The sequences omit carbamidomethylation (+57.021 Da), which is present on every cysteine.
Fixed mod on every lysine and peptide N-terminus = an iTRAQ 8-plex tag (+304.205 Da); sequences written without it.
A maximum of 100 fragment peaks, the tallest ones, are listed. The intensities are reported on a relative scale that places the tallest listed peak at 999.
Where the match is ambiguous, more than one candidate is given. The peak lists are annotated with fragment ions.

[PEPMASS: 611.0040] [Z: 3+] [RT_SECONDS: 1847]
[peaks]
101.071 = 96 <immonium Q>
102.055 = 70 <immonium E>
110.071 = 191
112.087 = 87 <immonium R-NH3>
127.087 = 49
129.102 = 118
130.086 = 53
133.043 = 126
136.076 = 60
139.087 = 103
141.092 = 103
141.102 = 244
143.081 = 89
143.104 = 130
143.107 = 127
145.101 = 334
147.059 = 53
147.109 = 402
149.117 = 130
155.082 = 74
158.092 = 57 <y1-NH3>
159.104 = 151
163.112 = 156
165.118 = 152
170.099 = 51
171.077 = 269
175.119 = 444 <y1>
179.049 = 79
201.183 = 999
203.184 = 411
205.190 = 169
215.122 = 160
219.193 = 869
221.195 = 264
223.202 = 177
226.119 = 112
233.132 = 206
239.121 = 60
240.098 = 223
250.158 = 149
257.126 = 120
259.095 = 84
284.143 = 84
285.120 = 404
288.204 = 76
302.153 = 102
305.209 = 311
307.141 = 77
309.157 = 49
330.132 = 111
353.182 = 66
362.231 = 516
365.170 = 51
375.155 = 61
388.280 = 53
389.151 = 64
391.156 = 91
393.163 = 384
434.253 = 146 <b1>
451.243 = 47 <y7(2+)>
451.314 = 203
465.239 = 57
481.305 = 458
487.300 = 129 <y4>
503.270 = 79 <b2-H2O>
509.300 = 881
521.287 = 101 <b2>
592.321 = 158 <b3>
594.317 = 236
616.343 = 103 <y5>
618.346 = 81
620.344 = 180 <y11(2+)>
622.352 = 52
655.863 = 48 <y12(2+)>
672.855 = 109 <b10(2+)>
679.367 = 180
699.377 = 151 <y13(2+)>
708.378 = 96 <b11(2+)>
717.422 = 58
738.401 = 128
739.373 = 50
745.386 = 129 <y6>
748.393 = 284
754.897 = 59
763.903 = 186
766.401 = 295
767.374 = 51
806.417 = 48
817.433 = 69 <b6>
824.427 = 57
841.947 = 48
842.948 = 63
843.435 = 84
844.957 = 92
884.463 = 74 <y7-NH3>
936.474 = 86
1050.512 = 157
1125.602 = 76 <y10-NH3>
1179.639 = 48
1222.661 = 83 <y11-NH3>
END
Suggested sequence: ESAPGALREEALQR (prob. 0.90)
Error: -0.0 ppm
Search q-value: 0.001
Stretches of unproven order: P4-A6, L12-Q13

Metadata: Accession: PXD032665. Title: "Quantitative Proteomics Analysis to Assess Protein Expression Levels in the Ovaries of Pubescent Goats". This one is from Capra hircus. The sample: strain: Anhui white goat; material: ovary; itraq mix: prepubertal and pubertal ovaries. Proteolysis was carried out with trypsin. Source instrument: Q Exactive HF.